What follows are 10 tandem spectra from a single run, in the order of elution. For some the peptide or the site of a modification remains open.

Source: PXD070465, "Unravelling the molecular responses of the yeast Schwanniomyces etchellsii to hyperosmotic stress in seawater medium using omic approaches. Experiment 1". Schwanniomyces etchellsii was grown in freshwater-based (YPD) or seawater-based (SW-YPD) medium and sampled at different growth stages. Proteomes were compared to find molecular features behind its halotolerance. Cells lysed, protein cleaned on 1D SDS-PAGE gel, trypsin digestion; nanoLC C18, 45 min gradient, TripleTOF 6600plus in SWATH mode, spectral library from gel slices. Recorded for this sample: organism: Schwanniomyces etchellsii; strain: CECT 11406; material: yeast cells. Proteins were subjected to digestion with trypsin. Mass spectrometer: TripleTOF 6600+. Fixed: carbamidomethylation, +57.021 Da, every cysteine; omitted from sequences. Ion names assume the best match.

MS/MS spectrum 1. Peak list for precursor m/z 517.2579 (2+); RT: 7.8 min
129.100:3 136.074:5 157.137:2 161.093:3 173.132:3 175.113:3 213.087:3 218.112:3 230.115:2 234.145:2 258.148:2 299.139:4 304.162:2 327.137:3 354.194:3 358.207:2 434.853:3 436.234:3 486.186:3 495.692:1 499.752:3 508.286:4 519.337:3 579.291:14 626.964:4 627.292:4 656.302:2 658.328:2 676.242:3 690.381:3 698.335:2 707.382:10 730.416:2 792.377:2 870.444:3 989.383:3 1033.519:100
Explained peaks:
m/z 136.074: Imm-Y
m/z 299.139: a_2
m/z 327.137: b_2
m/z 354.194: y_6++
m/z 579.291: y_5
m/z 707.382: y_6
m/z 870.444: y_7
Match: YYKGEAFR (prob. 55%)

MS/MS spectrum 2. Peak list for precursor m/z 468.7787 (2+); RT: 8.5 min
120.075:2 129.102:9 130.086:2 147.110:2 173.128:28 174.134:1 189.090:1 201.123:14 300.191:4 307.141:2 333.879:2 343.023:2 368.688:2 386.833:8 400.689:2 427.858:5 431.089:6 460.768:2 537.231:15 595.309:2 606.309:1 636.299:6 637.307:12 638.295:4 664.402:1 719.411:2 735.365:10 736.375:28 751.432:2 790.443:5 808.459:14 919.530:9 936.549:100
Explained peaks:
m/z 129.102: y_1-H2O
m/z 130.086: y_1-NH3
m/z 147.110: y_1
m/z 201.123: y_2-NH3
m/z 664.402: y_6
m/z 719.411: b_7
m/z 751.432: y_7
m/z 790.443: b_8
m/z 808.459: y_8
m/z 936.549: precursor
Match: KGSGYLLAK (prob. 90%)
Stretches of unproven order: G4-L7
Further peaks fit a co-eluting peptide: SIVVTECK [z=2] - b_3 300.191, y_2 307.141, y_4 537.231, y_5 636.299, y_6 735.365

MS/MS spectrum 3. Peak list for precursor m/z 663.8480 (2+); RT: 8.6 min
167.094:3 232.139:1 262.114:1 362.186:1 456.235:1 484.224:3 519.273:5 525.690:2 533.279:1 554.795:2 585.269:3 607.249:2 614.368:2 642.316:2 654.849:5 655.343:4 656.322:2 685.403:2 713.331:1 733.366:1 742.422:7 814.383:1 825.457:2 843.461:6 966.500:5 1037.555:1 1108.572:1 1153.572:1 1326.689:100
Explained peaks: no assignments
Match: no confident match

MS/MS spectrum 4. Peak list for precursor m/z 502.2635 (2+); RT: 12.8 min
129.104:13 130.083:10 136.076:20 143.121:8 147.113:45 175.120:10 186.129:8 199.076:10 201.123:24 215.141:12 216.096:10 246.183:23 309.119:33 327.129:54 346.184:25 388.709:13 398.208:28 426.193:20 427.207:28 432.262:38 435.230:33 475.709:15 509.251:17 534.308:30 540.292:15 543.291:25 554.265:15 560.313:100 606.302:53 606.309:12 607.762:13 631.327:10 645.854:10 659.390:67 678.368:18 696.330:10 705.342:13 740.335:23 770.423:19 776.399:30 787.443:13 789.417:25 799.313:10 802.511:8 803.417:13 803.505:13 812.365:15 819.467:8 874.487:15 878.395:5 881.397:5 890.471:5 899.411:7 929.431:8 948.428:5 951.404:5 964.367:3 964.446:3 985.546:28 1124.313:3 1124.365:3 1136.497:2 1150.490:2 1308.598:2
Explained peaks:
m/z 129.104: y_1-H2O
m/z 147.113: y_1
m/z 246.183: y_2
m/z 327.129: b_3-H2O
m/z 426.193: b_4-H2O
m/z 432.262: y_3
m/z 543.291: y_4-NH3
m/z 554.265: b_5-H2O
m/z 560.313: y_4
m/z 659.390: y_5
m/z 740.335: b_6-H2O
m/z 770.423: y_6-NH3
m/z 787.443: y_6
m/z 874.487: y_7
Match: ESQVQWVK (prob. 99%)
Stretches of unproven order: none

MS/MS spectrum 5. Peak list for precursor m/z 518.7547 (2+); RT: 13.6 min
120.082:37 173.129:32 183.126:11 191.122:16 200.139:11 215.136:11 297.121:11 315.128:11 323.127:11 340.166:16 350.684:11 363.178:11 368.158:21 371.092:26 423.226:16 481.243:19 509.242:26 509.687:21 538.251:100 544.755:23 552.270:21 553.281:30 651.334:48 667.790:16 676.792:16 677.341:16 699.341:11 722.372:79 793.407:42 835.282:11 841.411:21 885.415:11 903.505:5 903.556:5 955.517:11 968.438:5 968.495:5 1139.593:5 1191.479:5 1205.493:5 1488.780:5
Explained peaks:
m/z 120.082: Imm-F
m/z 297.121: b_3-H2O
m/z 315.128: b_3
m/z 368.158: b_4-H2O
m/z 423.226: y_3
m/z 481.243: b_5-H2O
m/z 538.251: y_4
m/z 651.334: y_5
m/z 722.372: y_6
m/z 793.407: y_7
Match: ENAAIDFEK (prob. 75%)

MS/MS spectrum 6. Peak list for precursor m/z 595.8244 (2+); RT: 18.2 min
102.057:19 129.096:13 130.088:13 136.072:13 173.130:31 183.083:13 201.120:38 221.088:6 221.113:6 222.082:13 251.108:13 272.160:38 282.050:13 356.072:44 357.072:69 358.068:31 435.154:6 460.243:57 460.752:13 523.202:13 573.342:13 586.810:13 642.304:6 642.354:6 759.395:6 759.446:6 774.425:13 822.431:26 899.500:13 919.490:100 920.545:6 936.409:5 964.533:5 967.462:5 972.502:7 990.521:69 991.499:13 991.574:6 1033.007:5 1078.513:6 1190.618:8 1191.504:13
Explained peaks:
m/z 272.160: b_3
m/z 460.243: y_4
m/z 573.342: y_5
m/z 586.810: precursor-H2O++
m/z 642.354: y_6-H2O
m/z 919.490: b_10
Match: ASIATSSISTPR (prob. 25%)

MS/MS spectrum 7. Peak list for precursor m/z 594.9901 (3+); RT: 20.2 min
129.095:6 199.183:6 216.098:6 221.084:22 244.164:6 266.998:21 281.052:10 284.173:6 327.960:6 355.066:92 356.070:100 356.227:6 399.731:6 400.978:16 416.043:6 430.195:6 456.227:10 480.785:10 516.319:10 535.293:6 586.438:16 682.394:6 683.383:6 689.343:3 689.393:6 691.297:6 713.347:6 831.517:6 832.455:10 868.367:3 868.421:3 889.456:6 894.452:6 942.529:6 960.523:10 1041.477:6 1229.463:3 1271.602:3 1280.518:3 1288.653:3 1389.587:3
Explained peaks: no assignments
Match: no peptide assigned

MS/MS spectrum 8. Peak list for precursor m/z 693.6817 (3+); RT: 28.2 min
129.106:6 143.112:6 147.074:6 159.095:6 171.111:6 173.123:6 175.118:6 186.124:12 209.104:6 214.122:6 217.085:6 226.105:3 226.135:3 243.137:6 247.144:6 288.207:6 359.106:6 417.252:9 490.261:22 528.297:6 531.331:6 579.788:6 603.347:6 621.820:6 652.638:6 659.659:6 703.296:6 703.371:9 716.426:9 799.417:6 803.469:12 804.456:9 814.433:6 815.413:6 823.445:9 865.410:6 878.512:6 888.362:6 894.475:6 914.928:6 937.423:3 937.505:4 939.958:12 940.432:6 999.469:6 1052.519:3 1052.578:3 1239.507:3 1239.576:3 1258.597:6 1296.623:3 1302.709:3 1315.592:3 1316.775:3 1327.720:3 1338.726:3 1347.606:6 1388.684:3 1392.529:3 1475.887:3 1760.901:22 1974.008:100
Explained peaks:
m/z 175.118: y_1
m/z 288.207: y_2
m/z 490.261: y_4
m/z 603.347: y_5
m/z 716.426: y_6
m/z 803.469: y_7
m/z 939.958: y_18++
m/z 999.469: b_10-H2O
m/z 1258.597: b_13-H2O
m/z 1974.008: y_19-H2O
Match: SLNSSDDKVAAGMSILSDIR (prob. 90%)
Stretches of unproven order: S1-L2, N3-M13, S17-D18

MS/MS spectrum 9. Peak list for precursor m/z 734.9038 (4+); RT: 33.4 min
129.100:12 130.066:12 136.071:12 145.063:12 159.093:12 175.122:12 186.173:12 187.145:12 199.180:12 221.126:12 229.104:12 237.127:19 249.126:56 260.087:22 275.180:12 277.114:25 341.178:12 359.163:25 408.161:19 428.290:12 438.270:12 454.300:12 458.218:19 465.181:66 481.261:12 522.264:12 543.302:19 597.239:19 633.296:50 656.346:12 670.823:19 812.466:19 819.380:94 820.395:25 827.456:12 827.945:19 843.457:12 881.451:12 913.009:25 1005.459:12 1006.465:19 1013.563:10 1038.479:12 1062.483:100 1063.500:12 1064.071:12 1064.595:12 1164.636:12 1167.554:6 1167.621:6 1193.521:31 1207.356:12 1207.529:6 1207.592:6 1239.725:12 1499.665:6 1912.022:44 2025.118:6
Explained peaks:
m/z 145.063: b_2
m/z 359.163: b_4
m/z 812.466: b_9
m/z 827.456: y_15++
Match: GSDVVIGALTISGLAQTDDHIAAIETLKK (prob. 60%)

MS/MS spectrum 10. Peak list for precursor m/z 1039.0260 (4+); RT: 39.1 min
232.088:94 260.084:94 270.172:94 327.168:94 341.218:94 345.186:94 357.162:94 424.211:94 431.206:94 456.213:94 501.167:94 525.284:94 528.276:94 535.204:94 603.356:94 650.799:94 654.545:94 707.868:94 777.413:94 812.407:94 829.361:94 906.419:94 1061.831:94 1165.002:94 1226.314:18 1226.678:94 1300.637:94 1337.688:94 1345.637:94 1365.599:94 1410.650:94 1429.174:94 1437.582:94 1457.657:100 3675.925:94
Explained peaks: no assignments
Match: unassigned